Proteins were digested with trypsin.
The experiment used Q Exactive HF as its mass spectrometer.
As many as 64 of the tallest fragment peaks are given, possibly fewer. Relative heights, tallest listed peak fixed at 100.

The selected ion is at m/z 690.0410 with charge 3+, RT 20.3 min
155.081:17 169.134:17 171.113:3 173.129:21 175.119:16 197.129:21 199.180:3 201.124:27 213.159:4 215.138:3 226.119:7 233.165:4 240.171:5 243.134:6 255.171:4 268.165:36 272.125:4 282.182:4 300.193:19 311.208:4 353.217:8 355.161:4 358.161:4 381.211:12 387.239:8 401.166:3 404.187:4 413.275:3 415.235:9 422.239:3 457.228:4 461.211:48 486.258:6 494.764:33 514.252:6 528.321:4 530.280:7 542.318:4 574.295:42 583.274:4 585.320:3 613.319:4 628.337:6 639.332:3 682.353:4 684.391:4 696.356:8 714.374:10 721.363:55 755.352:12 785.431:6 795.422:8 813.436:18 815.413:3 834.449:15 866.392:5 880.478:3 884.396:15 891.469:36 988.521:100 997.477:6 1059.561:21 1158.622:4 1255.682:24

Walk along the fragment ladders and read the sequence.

Neutral precursor mass: 2067.101 Da, from m/z 690.0410 at charge 3+.

y ions, from the C-terminus, starting at water plus a proton (19.018):
y1 175.119: +156.101 = R
y3 404.187: +229.068 = a gap, perhaps D + N
y4 461.211: +57.024 = G
y5 574.295: +113.084 = L/I
y6 721.363: +147.068 = F
y7 834.449: +113.086 = L/I
y8 891.469: +57.020 = G
y9 988.521: +97.052 = P
y10 1059.561: +71.040 = A
y11 1158.622: +99.061 = V
y12 1255.682: +97.060 = P
From the last y ion up to MH+: 812.43 = unidentified residues

The b series goes from the N-terminus, and its starting value is a proton (1.007):
b2 201.124: +200.117 = a gap, perhaps L/I + S, or T + V
b3 300.193: +99.069 = V
b4 413.275: +113.082 = L/I
b5 542.318: +129.043 = E
b7 714.374: +172.056 = a gap, perhaps D + G
b8 813.436: +99.062 = V

These steps get as far as (200.117 Da)VLE(172.056 Da)VPVAPGLFLG(229.068 Da)R, leaving the gaps open. Read L as L or I.

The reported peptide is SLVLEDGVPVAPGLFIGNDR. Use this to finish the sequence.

The gap of 200.117 is SL, calculated 200.116.
The gap of 172.056 is DG, calculated 172.048.
The gap of 229.068 is ND, calculated 229.070.
Whole peptide: calculated 2067.100 Da, measured 2067.101.

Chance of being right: 99%
Marked peaks:
int(PG) 155.08
int(VP-CO) 169.13
int(VA) 171.11
a2 173.13
y1 175.12
int(VP) 197.13
b2 201.12
int(LV) 213.16
int(LE-CO) 215.14
int(APG) 226.12
int(LE) 243.13
int(PVA) 268.17
int(DGV) 272.13
b3-H2O 282.18
b3 300.19
int(GVPV) 353.22
int(LED) 358.16
int(EDGV) 401.17
y3 404.19
b4 413.28
int(PGLF) 415.24
int(PVAPG) 422.24
int(VLED) 457.23
y4 461.21
y9(2+) 494.76
int(PGLFI) 528.32
y10(2+) 530.28
b5 542.32
y5 574.30
y12(2+) 628.34
b6-H2O 639.33
b7-H2O 696.36
b7 714.37
y6 721.36
b8-H2O 795.42
b8 813.44
y7 834.45
y8 891.47
y9 988.52
y10 1059.56
y11 1158.62
y12 1255.68